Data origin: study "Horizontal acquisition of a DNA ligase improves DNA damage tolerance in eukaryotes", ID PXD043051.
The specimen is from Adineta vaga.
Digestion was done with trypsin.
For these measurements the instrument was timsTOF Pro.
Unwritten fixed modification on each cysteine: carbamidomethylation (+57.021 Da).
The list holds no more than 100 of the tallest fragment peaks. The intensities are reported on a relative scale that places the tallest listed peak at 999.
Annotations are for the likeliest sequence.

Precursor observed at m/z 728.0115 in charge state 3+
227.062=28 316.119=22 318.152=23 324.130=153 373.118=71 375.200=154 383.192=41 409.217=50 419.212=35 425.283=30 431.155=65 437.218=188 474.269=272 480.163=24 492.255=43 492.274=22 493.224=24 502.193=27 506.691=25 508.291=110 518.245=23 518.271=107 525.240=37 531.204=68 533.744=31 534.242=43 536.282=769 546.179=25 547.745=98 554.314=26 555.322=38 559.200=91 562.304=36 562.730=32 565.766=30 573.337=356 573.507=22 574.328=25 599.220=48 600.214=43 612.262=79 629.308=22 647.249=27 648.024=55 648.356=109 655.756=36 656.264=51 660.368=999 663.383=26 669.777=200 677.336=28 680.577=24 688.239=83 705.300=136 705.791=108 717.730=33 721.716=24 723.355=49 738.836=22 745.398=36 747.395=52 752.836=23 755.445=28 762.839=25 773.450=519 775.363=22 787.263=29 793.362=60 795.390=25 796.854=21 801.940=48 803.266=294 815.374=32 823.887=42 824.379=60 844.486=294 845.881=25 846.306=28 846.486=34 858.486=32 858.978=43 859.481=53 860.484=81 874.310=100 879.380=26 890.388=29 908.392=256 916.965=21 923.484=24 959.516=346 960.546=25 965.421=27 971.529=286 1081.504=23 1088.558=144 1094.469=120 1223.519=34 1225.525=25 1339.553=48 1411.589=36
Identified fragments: 375.200 = y3+ +AER; 474.269 = y4+ +V; 573.337 = y5+ +V; 660.368 = y6+ +S; 773.450 = y7+ +L; 844.486 = y8+ +A; 959.516 = y9+ +D; 1088.558 = y10+ +E; 775.363 = y13++ +CDW; 823.887 = y14++ +P; 324.130 = b3+ +EGH; 437.218 = b4+ +L; 536.282 = b5+ +V; 793.362 = b7+ +PC; 908.392 = b8+ +D; 1094.469 = b9+ +W; 547.745 = b9++; 1223.519 = b10+ +E; 612.262 = b10++; 669.777 = b11++ +D; 705.300 = b12++ +A; 555.322 = y5-H2O+; 755.445 = y7-H2O+; 629.308 = y11-NH3++; 815.374 = y14-NH3++; 419.212 = b4-H2O+; 518.271 = b5-H2O+; 890.388 = b8-H2O+; 752.836 = b13-H2O++; 845.881 = b15-H2O++; 409.217 = a4+; 508.291 = a5+; 373.118 = int(PCD); 431.155 = int(DWE); 502.193 = int(WEDA); 559.200 = int(PCDW); 688.239 = int(PCDWE); 803.266 = int(PCDWED)
Ranked matches:
* EGHLVPCDWEDALSVVAER (99%)
Modified residues: only the fixed ones
Formula: C94H144N26O32S
Bonds covered: 14 of 18
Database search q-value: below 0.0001
Neutral mass: 2181.013 Da
Order taken from the database: E1-H3, A17-R19